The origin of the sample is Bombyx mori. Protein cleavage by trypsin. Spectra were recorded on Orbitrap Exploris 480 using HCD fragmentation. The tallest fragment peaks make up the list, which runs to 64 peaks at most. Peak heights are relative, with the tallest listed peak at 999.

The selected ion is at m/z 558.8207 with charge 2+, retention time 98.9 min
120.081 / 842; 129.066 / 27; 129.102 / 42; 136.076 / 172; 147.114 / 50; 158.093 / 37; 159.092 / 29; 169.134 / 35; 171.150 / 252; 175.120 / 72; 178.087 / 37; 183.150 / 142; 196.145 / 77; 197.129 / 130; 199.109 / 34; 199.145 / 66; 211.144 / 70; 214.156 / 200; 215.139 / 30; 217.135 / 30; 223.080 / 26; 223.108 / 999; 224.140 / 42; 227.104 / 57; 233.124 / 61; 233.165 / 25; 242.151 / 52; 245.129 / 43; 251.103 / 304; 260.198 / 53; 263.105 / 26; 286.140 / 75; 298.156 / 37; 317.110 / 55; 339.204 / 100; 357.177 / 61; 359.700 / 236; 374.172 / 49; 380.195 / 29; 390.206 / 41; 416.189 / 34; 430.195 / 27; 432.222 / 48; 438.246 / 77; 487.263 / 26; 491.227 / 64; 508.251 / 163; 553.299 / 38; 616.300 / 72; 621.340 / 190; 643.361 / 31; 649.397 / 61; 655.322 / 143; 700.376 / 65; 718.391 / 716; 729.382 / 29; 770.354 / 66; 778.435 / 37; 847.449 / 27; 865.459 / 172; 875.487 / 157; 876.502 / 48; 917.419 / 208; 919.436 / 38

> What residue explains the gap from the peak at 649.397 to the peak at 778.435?
A residue mass of 129.043, that of glutamate (E), matches the observed gap of 129.038.

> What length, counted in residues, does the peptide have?
The peptide has 9 residues.

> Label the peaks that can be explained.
{"y_1 +K": 147.114, "y_2 +L": 260.198, "y_5 +FLE": 649.397, "y_6 +E": 778.435, "y_7 +P": 875.487, "y_7++": 438.246, "b_2 +QL": 242.151, "b_3 +P": 339.204, "y_1-H2O": 129.102, "b_2-H2O": 224.140, "a_2": 214.156, "PEF internal": 374.172, "EFL internal": 390.206, "PEFLE internal": 616.300, "PEFLEL internal": 729.382, "imm(F)": 120.081}

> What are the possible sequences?
QLPEFLELK (secure)

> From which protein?
SCD domain-containing protein (A0A8R1WK11), residues 1020 to 1028; number of other genes with the same peptide: 1.

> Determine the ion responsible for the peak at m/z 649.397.
Ion y_5 is the peak at m/z 649.397: the last 5 residues (FLELK), charge 1+.